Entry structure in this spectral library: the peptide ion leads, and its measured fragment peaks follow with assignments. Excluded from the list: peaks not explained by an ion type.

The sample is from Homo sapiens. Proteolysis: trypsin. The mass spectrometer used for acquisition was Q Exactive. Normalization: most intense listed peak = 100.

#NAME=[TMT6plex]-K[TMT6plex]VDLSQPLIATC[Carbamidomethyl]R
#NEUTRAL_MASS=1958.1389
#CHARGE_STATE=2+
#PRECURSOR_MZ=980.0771
101.071 ... 10 "imm. Q", 158.092 ... 11 "y1-NH3", 175.119 ... 28 "y1", 183.149 ... 29 "PL-CO internal", 211.144 ... 38 "PL internal", 216.098 ... 7 "SQ internal"
230.170 ... 100 "tag ion", 318.123 ... 14 "y2-NH3", 324.228 ... 12 "PLI internal", 335.150 ... 9 "y2", 395.265 ... 8 "PLIA internal", 419.170 ... 8 "y3-NH3"
436.198 ... 5 "y3", 507.235 ... 13 "y4", 559.434 ... 21 "a1", 587.431 ... 31 "b1", 620.320 ... 7 "y5", 686.499 ... 7 "b2"
801.525 ... 89 "b3", 830.459 ... 19 "y7", 914.610 ... 9 "b4", 983.630 ... 13 "b5-H2O", 1001.643 ... 32 "b5", 1045.556 ... 5 "y9"
1101.706 ... 23 "a6", 1111.688 ... 16 "b6-H2O", 1129.702 ... 46 "b6", 1158.636 ... 21 "y10", 1226.752 ... 6 "b7"
Probability correct: 99%

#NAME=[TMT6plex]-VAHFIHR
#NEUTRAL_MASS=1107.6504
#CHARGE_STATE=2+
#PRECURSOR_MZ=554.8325
110.071 ... 61 "imm. H", 120.081 ... 13 "imm. F", 158.092 ... 11 "y1-NH3", 175.119 ... 42 "y1", 209.103 ... 11 "AH internal", 230.170 ... 100 "tag ion"
251.150 ... 6 "IH internal", 257.140 ... 6 "HF-CO internal", 285.135 ... 7 "HF internal", 295.151 ... 16 "y2-NH3", 301.243 ... 16 "a1", 312.178 ... 8 "y2"
329.238 ... 22 "b1", 356.171 ... 19 "AHF internal", 372.280 ... 5 "a2", 398.218 ... 6 "HFI internal", 400.276 ... 36 "b2", 408.236 ... 4 "y3-NH3"
425.263 ... 5 "y3", 469.256 ... 4 "AHFI internal", 509.340 ... 13 "a3", 537.335 ... 58 "b3", 572.329 ... 8 "y4", 656.407 ... 13 "a4"
684.402 ... 29 "b4", 709.388 ... 5 "y5", 763.400 ... 3 "y6-NH3", 769.492 ... 4 "a5", 780.426 ... 12 "y6", 797.486 ... 9 "b5"
Probability correct: 99%